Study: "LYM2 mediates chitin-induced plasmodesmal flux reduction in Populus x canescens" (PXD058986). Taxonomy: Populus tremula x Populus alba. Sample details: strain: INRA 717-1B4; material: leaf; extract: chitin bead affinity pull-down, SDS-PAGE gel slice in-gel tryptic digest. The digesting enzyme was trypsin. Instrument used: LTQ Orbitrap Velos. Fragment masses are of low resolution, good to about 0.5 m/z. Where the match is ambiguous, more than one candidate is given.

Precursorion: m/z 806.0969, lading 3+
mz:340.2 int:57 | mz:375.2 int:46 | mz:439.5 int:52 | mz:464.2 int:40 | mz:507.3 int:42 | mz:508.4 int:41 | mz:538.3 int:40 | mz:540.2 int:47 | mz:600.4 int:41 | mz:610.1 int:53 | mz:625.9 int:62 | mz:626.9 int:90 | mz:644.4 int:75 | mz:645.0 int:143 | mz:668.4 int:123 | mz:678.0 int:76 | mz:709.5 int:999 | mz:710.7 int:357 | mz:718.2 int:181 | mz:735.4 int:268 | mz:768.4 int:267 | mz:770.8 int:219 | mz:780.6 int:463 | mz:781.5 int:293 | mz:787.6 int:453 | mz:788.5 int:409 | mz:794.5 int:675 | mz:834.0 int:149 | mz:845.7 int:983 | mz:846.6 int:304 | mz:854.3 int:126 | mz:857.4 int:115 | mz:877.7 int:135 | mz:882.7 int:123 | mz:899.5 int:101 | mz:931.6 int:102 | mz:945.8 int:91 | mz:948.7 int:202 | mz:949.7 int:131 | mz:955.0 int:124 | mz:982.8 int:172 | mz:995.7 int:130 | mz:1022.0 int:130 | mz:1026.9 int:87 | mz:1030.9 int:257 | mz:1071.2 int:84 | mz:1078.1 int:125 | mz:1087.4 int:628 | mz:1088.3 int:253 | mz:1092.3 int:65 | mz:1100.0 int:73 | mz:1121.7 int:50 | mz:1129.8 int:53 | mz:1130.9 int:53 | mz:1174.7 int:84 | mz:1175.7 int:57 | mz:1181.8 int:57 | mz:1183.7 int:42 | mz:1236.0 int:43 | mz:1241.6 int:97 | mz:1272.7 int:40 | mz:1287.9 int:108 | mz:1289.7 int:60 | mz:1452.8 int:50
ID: VTGYADAAQAPELFTTAPALAIPK (confidence 0.90)
Modified residues: none
Molecular formula: C111H174N26O34
Mass error: +0.1 ppm
Share of listed intensity explained: 53%
Backbone bonds with an ion: 10 of 23
Identified fragments: 644.4 -> b13 2+; 709.5 -> y7; 710.7 -> y7 13C; 718.2 -> b14 2+; 768.4 -> b15 2+; 770.8 -> y15 2+; 780.6 -> y8; 781.5 -> y8 13C; 845.7 -> b17-H2O 2+; 877.7 -> b9; 931.6 -> b10-NH3; 948.7 -> b10; 949.7 -> b10 13C; 982.8 -> y10; 1030.9 -> b21 2+; 1071.2 -> y21-H2O 2+; 1087.4 -> b22 2+; 1129.8 -> y11; 1174.7 -> b12; 1175.7 -> b12 13C; 1287.9 -> b13